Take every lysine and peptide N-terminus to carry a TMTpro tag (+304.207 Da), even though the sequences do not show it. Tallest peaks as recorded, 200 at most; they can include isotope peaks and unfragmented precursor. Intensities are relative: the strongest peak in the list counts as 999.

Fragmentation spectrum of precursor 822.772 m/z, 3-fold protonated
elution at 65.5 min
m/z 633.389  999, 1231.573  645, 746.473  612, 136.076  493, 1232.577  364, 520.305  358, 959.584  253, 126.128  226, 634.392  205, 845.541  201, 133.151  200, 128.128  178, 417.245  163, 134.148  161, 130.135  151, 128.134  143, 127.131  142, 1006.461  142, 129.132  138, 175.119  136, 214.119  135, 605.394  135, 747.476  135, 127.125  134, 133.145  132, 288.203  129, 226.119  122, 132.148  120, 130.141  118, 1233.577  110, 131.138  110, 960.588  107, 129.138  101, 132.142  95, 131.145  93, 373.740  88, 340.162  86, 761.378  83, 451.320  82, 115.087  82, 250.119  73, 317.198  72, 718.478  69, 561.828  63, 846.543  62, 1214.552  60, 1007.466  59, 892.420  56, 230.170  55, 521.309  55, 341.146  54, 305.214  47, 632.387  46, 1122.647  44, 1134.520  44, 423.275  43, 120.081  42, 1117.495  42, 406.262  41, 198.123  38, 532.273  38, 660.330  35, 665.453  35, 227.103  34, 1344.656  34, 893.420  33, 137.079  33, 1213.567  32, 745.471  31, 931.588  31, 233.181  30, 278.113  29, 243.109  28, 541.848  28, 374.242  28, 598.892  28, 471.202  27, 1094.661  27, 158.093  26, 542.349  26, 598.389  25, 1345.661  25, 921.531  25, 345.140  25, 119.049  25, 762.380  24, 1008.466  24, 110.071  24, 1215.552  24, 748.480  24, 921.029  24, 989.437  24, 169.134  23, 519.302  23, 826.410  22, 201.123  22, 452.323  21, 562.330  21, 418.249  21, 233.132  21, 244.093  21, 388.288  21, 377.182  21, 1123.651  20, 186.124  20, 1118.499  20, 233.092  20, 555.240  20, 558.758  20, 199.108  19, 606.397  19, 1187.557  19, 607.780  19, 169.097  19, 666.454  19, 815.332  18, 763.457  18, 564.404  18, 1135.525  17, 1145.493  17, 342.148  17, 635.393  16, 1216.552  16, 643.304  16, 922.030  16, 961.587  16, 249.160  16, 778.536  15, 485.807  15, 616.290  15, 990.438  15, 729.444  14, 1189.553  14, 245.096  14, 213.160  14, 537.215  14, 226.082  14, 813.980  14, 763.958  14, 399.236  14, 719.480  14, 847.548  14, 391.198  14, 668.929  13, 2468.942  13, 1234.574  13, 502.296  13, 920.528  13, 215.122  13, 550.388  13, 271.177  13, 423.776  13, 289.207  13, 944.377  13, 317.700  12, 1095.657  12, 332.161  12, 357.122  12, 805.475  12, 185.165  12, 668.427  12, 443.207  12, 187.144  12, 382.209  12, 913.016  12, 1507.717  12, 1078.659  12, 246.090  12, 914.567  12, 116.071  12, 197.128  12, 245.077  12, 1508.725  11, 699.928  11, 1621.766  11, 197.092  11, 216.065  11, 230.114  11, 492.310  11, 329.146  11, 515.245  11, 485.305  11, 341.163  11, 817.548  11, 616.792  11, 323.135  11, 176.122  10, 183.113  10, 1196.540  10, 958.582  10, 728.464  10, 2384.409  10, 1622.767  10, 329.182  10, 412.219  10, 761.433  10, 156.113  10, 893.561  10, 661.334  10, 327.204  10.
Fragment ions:
126.128 reporter
127.125 reporter
127.131 reporter
128.128 reporter
128.134 reporter
129.132 reporter
129.138 reporter
130.135 reporter
130.141 reporter
131.138 reporter
131.145 reporter
132.142 reporter
132.148 reporter
133.145 reporter
133.151 reporter
134.148 reporter
136.076 immonium Y
137.079 immonium Y M+1
158.093 y1-NH3
175.119 y1
176.122 y1 M+1
185.165 internal IV-CO
186.124 internal VN-CO
198.123 internal PQ-CO
213.160 internal IV
214.119 internal VN
215.122 internal VN M+1
226.119 internal PQ
230.114 internal TQ
243.109 internal QN
244.093 internal QD
245.077 internal DE
246.090 internal NM
250.119 internal NY-CO
271.177 y2-NH3
278.113 internal NY
288.203 y2
289.207 y2 M+1
305.214 tag ion
327.204 internal IVN
340.162 internal PQN
341.163 internal PQN M+1
345.140 internal TQD
377.182 internal VNY
391.198 internal NYL
399.236 y3-H2O
406.262 b1
417.245 y3
418.249 y3 M+1
471.202 internal PQNM
492.310 a2
502.296 b2-H2O
515.245 y4-NH3
520.305 b2
521.309 b2 M+1
532.273 y4
558.758 y9-H2O(2+)
605.394 a3
606.397 a3 M+1
607.780 y10-NH3(2+)
616.290 y10(2+)
616.792 y10(2+) M+1
633.389 b3
634.392 b3 M+1
635.393 b3 M+2
643.304 y5-NH3
660.330 y5
661.334 y5 M+1
718.478 a4
719.480 a4 M+1
728.464 b4-H2O
729.444 b4-NH3
746.473 b4
747.476 b4 M+1
748.480 b4 M+2
761.378 y6
762.380 y6 M+1
817.548 a5
845.541 b5
846.543 b5 M+1
847.548 b5 M+2
892.420 y7
893.420 y7 M+1
931.588 a6
959.584 b6
960.588 b6 M+1
961.587 b6 M+2
989.437 y8-NH3
990.438 y8-NH3 M+1
1006.461 y8
1007.466 y8 M+1
1008.466 y8 M+2
1117.495 y9-NH3
1118.499 y9-NH3 M+1
1122.647 b7
1123.651 b7 M+1
1134.520 y9
1135.525 y9 M+1
1213.567 y10-H2O
1214.552 y10-NH3
1215.552 y10-NH3 M+1
1216.552 y10-NH3 M+2
1231.573 y10
1232.577 y10 M+1
1233.577 y10 M+2
1234.574 y10 M+3
1344.656 y11
1345.661 y11 M+1
1507.717 y12
1508.725 y12 M+1
1621.766 y13
1622.767 y13 M+1
What it could be: {"TNLIVNYLPQNMTQDELR": 0.99}
Modified residues: only the fixed ones
Chemical formula: C101[13C]7H177N27[15N]2O34S
Calculated mass: 2465.2909 Da
Intensity explained: 83%
Backbone bonds with an ion: 17 of 17
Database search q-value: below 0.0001
Organism: Homo sapiens

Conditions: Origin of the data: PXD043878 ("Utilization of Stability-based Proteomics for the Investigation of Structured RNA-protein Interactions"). The sample was sourced from Homo sapiens. Conditions of this sample: strain: LNCaP; material: nuclear lysate. Protease: trypsin. Fragmentation: HCD; instrument: Orbitrap Exploris 480.